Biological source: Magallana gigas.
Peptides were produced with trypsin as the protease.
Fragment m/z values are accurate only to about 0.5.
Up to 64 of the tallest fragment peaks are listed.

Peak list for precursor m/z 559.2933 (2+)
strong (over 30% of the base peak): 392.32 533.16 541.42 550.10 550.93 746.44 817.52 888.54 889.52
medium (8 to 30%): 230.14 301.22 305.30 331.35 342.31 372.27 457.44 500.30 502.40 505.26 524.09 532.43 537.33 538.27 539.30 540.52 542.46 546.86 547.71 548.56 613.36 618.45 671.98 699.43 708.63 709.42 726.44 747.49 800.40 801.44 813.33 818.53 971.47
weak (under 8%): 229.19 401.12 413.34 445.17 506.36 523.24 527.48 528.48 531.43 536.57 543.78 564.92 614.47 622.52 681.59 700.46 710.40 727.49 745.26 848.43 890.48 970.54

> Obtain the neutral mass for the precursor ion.
1116.572 Da. Working: subtract the proton mass 1.00728 from the m/z, then multiply by 2.

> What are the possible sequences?
#1 NDAAQLLSSAK (confidence 99%)

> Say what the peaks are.
305.30: y_3; 392.32: y_4; 505.26: y_5; 618.45: y_6; 746.44: y_7; 817.52: y_8; 888.54: y_9; 502.40: y_10²⁺; 230.14: b_2; 301.22: b_3; 372.27: b_4; 500.30: b_5; 613.36: b_6; 726.44: b_7; 813.33: b_8; 971.47: b_10; 709.42: b_7-NH3; 550.10: parent-H2O²⁺; 506.36: y_5 iso1; 614.47: b_6 iso1; 710.40: b_7-NH3 iso1; 727.49: b_7 iso1; 747.49: y_7 iso1; 818.53: y_8 iso1; 889.52: y_9 iso1

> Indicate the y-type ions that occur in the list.
y3, y4, y5, y6, y7, y8, y9 and y10.